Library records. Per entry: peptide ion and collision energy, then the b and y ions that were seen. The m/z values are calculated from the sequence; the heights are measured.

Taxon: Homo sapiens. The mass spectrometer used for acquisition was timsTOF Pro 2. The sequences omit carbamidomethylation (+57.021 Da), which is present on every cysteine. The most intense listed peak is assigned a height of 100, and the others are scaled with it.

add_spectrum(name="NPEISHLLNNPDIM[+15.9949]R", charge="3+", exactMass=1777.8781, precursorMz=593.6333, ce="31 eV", mzs=np.array([212.103, 322.154, 324.163, 341.146, 396.206, 435.238, 438.206, 452.748, 454.230, 494.748, 509.769, 541.262, 550.265, 551.290, 619.819, 647.318, 663.335, 678.321, 719.877, 729.373, 761.361, 784.398, 791.405, 832.925, 875.404, 904.489, 988.488, 1018.532, 1132.575]), intensities=np.array([55, 49, 98, 41, 63, 66, 62, 91, 79, 51, 13, 15, 63, 52, 54, 90, 48, 100, 51, 11, 38, 79, 54, 95, 43, 51, 52, 25, 25]), annotation=["b2", "y2", "y5++", "b3", "b7++", "y3", "y7++", "b8++", "b4", "y8++", "b9++", "b5", "y4", "y9++", "y10++", "y5", "y11++", "b6", "y12++", "b13++", "y6", "y13++", "b7", "y14++", "y7", "b8", "y8", "b9", "b10"])

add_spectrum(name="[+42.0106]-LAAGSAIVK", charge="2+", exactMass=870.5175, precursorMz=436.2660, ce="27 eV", mzs=np.array([246.181, 298.176, 430.302, 517.334, 574.356, 645.393]), intensities=np.array([81, 87, 36, 75, 100, 95]), annotation=["y2", "b3", "y4", "y5", "y6", "y7"])

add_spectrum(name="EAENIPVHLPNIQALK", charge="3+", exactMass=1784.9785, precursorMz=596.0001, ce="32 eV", mzs=np.array([330.130, 331.234, 444.173, 459.293, 517.311, 557.257, 566.846, 572.377, 615.372, 671.914, 686.420, 728.935, 763.902, 783.472, 793.457, 828.975, 896.556, 1033.615]), intensities=np.array([27, 10, 33, 10, 100, 31, 38, 35, 53, 44, 21, 48, 11, 71, 48, 11, 24, 19]), annotation=["b3", "y3", "b4", "y4", "y9++", "b5", "y10++", "y5", "y11++", "y12++", "y6", "y13++", "b14++", "y7", "y14++", "y15++", "y8", "y9"])

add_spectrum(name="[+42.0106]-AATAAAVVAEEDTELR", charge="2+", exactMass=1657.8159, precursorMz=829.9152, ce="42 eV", mzs=np.array([286.140, 288.203, 357.177, 417.246, 428.214, 499.251, 518.293, 598.320, 633.320, 697.388, 762.363, 768.425, 891.405, 962.443, 1061.511, 1160.579, 1231.616, 1302.654]), intensities=np.array([17, 11, 34, 11, 100, 61, 11, 20, 27, 4, 15, 4, 9, 28, 9, 17, 4, 7]), annotation=["b3", "y2", "b4", "y3", "b5", "b6", "y4", "b7", "y5", "b8", "y6", "b9", "y7", "y8", "y9", "y10", "y11", "y12"])

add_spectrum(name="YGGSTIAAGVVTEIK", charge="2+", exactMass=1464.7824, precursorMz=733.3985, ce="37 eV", mzs=np.array([221.092, 260.197, 278.114, 365.146, 389.239, 466.193, 490.287, 579.277, 589.356, 650.314, 688.424, 721.352, 745.445, 778.373, 816.483, 877.441, 887.520, 1000.604, 1077.557, 1101.651, 1188.683, 1245.705, 1319.684]), intensities=np.array([64, 49, 37, 74, 22, 38, 64, 31, 31, 25, 10, 10, 100, 43, 78, 32, 77, 46, 19, 10, 22, 20, 24]), annotation=["b2", "y2", "b3", "b4", "y3", "b5", "y4", "b6", "y5", "b7", "y6", "b8", "y7", "b9", "y8", "b10", "y9", "y10", "b12", "y11", "y12", "y13", "b14"])

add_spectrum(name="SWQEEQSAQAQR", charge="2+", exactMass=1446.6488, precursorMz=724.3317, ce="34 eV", mzs=np.array([274.119, 303.178, 374.215, 402.177, 502.273, 531.220, 573.310, 660.262, 660.342, 788.321, 788.401, 875.353, 917.444, 1046.486, 1074.449]), intensities=np.array([62, 59, 46, 87, 50, 39, 85, 45, 100, 43, 50, 10, 48, 24, 10]), annotation=["b2", "y2", "y3", "b3", "y4", "b4", "y5", "b5", "y6", "b6", "y7", "b7", "y8", "y9", "b9"])

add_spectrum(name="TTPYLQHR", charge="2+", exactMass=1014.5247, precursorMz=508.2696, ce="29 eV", mzs=np.array([312.178, 440.236, 463.219, 553.320, 716.384, 813.437]), intensities=np.array([49, 100, 33, 34, 53, 96]), annotation=["y2", "y3", "b4", "y4", "y5", "y6"])

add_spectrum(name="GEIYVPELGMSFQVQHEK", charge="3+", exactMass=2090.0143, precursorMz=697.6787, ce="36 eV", mzs=np.array([300.155, 413.214, 463.219, 501.754, 541.273, 562.287, 567.274, 640.341, 652.327, 716.848, 765.375, 768.400, 788.383, 814.909, 896.440, 915.468, 1002.500, 1133.541, 1190.562]), intensities=np.array([66, 34, 23, 37, 36, 18, 50, 51, 35, 8, 100, 15, 15, 85, 35, 36, 25, 7, 33]), annotation=["b3", "y3", "b4", "y8++", "y4", "b5", "y9++", "y5", "y11++", "y12++", "y13++", "y6", "b7", "y14++", "y15++", "y7", "y8", "y9", "y10"])

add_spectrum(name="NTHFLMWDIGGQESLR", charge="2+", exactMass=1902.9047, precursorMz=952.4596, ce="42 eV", mzs=np.array([353.157, 500.225, 744.350, 859.463, 974.490, 1160.569]), intensities=np.array([81, 100, 62, 57, 43, 19]), annotation=["b3", "b4", "b6", "y8", "y9", "y10"])

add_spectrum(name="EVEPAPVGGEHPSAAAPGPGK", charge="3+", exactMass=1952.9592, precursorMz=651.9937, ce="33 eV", mzs=np.array([229.118, 299.171, 301.187, 358.161, 358.208, 426.732, 455.261, 526.298, 588.294, 597.336, 616.805, 643.804, 666.339, 668.373, 714.841, 714.865, 750.360, 750.384, 798.886, 798.910, 852.457, 863.431, 904.434, 989.516, 1118.559, 1232.602, 1331.670]), intensities=np.array([43, 9, 39, 10, 27, 75, 44, 63, 9, 21, 50, 36, 21, 30, 9, 58, 22, 31, 40, 100, 35, 44, 12, 24, 50, 36, 20]), annotation=["b2", "y7++", "y3", "b3", "y4", "y10++", "y5", "y6", "y13++", "y7", "y14++", "b13++", "y15++", "y8", "b15++", "y16++", "b16++", "y17++", "b17++", "y18++", "y10", "y19++", "b20++", "y11", "y12", "y14", "y15"])

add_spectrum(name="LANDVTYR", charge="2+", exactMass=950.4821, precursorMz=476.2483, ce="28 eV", mzs=np.array([299.171, 338.182, 414.198, 439.230, 538.298, 653.325, 767.368, 838.405]), intensities=np.array([17, 13, 21, 55, 63, 53, 100, 44]), annotation=["b3", "y2", "b4", "y3", "y4", "y5", "y6", "y7"])

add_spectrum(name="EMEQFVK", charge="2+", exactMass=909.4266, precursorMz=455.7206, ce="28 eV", mzs=np.array([246.181, 261.090, 393.250, 518.192, 521.308, 650.351, 665.260, 781.391]), intensities=np.array([31, 24, 59, 18, 17, 100, 14, 37]), annotation=["y2", "b2", "y3", "b4", "y4", "y5", "b5", "y6"])

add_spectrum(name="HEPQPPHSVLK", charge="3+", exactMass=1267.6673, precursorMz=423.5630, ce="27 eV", mzs=np.array([246.614, 260.197, 267.109, 295.140, 340.708, 343.666, 364.162, 389.235, 412.196, 446.297, 453.264, 455.712, 492.220, 501.790, 505.246, 583.356, 589.273, 680.409, 686.326, 777.462]), intensities=np.array([30, 33, 100, 28, 40, 28, 9, 25, 54, 28, 56, 76, 85, 35, 19, 30, 14, 22, 18, 62]), annotation=["b4++", "y2", "b2", "b5++", "y6++", "b6++", "b3", "y7++", "b7++", "y4", "y8++", "b8++", "b4", "y9++", "b9++", "y5", "b5", "y6", "b6", "y7"])

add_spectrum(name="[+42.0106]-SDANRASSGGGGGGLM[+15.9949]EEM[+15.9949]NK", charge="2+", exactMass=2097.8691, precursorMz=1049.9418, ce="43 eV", mzs=np.array([316.114, 537.234, 657.295, 666.276, 888.381, 983.417, 1002.424]), intensities=np.array([50, 62, 64, 27, 74, 61, 100]), annotation=["b3", "y4", "b6", "y5", "b9", "y8", "b11"])